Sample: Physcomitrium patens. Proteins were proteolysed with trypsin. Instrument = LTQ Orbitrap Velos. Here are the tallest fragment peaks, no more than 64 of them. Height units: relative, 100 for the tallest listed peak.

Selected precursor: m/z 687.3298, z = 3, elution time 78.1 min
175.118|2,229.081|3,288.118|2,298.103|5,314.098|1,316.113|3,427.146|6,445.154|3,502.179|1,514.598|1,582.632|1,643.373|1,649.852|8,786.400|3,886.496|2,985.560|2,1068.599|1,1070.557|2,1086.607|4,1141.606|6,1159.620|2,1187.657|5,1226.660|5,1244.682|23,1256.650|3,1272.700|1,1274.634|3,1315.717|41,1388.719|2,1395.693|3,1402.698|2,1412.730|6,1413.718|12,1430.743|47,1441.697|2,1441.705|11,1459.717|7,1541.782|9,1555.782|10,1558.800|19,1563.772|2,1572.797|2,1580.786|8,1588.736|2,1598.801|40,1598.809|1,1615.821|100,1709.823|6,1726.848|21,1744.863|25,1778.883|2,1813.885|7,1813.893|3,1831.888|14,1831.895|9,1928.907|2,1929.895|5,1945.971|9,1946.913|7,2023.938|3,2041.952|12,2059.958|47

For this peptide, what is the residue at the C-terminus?
Arginine, i.e. R.

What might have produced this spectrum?
[Acetyl]-ADSEGQDAGTTVSRPSAGRR (near certain)

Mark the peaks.
y16 at 1615.821, precursor at 2059.958, y14 at 1430.743, y13 at 1315.717, y16-NH3 at 1598.801, y17 at 1744.863, y12 at 1244.682, y17-H2O at 1726.848, y15 at 1558.800, y14-NH3 at 1413.718, y15-NH3 at 1541.782, y18 at 1831.895, y13-NH3^2 at 649.852, y19 at 1946.913, y14-H2O at 1412.730, b4-H2O at 427.146, y12-H2O at 1226.660, b3-H2O at 298.103, y19-NH3 at 1929.895, y11 at 1187.657, y10 at 1086.607, y18-H2O at 1813.893, b3 at 316.113, b4 at 445.154, b2 at 229.081, y19-H2O at 1928.907, y1 at 175.118, y8 at 886.496, a3 at 288.118, y9 at 985.560, y10-H2O at 1068.599, b5 at 502.179

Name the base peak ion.
The peak at m/z 1615.821 is the ion y16, which here means the last 16 residues (GQDAGTTVSRPSAGRR), charge 1+.

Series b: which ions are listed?
b2, b3, b4 and b5.

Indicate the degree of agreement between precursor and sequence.
Using the theoretical m/z of 687.3299, one obtains an error of -0.1 ppm.

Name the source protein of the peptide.
J domain-containing protein (LOC112285533, A9SBM8), residues 2 to 21.